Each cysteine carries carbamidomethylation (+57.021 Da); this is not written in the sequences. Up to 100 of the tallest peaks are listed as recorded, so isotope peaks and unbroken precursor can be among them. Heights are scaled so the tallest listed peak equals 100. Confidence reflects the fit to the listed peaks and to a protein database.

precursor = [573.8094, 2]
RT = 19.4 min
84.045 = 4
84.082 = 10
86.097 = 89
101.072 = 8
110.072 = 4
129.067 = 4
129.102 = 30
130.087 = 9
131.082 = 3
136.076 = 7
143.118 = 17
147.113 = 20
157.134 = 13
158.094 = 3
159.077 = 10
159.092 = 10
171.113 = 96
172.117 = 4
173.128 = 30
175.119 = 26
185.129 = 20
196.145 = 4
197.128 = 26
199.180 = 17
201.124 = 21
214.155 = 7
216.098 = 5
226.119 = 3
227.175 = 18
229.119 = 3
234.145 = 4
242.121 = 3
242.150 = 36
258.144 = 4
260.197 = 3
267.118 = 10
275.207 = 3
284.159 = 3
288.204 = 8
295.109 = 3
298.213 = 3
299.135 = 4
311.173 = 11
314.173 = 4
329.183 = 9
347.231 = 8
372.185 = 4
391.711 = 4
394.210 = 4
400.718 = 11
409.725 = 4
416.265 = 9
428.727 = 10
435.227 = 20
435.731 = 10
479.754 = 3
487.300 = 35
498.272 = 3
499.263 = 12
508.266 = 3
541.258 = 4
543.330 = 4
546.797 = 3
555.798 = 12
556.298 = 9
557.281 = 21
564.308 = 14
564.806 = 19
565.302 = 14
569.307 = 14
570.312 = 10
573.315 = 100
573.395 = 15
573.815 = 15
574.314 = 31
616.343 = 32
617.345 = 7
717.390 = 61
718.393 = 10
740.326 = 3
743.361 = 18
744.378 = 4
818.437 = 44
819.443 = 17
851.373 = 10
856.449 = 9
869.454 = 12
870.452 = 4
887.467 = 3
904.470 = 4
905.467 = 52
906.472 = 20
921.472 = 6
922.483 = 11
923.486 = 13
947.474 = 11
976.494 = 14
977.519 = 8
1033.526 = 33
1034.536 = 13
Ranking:
1) LGASTTEAQIR: 99%
Modifications: none
Elemental formula: C47H83N15O18
Error: +0.2 ppm
Intensity explained: 49%
From protein: D-3-phosphoglycerate dehydrogenase (PSYICH_LOCUS5887, A0A9P0CTQ6)
Protein positions: 284-294
Species: Psylliodes chrysocephalus
What each peak is:
ion	m/z
y1	175.119
y2	288.204
y3	416.265
y4	487.300
y5	616.343
y6	717.390
y7	818.437
y7^2	409.725
y8	905.467
y10	1033.526
b2	171.113
b3	242.150
b4	329.183
y1-NH3	158.094
y7-H2O^2	400.718
y8-H2O	887.467
y9-H2O^2	479.754
y10-H2O^2	508.266
b4-H2O	311.173
a2	143.118
a3	214.155
p-H2O^2	564.806
GA internal	129.067
AS-CO internal	131.082
AS internal	159.077
GAS internal	216.098
imm E-H2O	84.045
imm L/I	86.097
imm Q	101.072
b2 13C	172.117
p-H2O^2 13C	565.302
y5 13C	617.345
y6 13C	718.393
y7 13C	819.443
y8 13C	906.472
y10 13C	1034.536

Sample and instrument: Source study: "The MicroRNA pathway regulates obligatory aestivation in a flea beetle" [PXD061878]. The material is from Psylliodes chrysocephalus. The sample: material: whole body, adult females (pool of 4). The sample was digested using trypsin. Measured on Q Exactive (HCD).